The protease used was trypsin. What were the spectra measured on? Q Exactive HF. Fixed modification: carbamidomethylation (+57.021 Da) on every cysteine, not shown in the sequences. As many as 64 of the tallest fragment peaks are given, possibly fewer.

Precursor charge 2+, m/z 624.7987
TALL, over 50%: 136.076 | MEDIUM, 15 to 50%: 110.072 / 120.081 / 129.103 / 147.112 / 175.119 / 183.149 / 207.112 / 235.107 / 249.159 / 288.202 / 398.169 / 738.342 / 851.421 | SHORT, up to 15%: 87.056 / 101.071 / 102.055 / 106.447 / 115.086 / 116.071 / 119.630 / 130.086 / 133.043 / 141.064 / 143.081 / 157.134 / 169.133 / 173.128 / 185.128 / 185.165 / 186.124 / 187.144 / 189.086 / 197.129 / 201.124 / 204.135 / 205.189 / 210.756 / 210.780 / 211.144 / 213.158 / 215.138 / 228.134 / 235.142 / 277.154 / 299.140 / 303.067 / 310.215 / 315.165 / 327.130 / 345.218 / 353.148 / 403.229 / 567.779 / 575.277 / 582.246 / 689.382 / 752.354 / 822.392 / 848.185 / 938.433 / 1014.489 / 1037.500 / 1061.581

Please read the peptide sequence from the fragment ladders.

Charge 2+ and m/z 624.7987 put the neutral mass of the precursor at 1247.583 Da.

y series from the C-terminal end, starting value H2O + H+ (19.018):
y1 175.119: +156.101 = R
y2 288.202: +113.083 = L/I
y3 403.229: +115.027 = D
y5 575.277: +172.048 = possibly D + G (order not shown)
y6 738.342: +163.065 = Y
y7 851.421: +113.079 = L/I
y8 1014.489: +163.068 = Y
Delta (MH+ - last y): 234.10 = possibly A + Y, or F + S, or H + P (order not shown)

We read the b series from the N-terminus, starting from a proton (1.007):
b2 235.107: +234.100 = possibly A + Y, or F + S, or H + P (order not shown)
b3 398.169: +163.062 = Y

Together the steps give <gap 234.100>YLY<gap 172.048>DLR, with each open stretch written as its mass. I and L are not distinguished.

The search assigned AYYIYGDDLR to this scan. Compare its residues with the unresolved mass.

The gap of 234.100 is AY, calculated 234.100.
The gap of 172.048 is GD, calculated 172.048.
Its calculated mass is 1247.582 Da, and the precursor gives 1247.583.

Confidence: 0.99
Annotation:
136.076  Imm-Y
175.119  y1
207.112  a2
235.107  b2
249.159  internal-YI-CO
277.154  internal-YI
288.202  y2
398.169  b3
403.229  y3
575.277  y5
738.342  y6
851.421  y7
1014.489  y8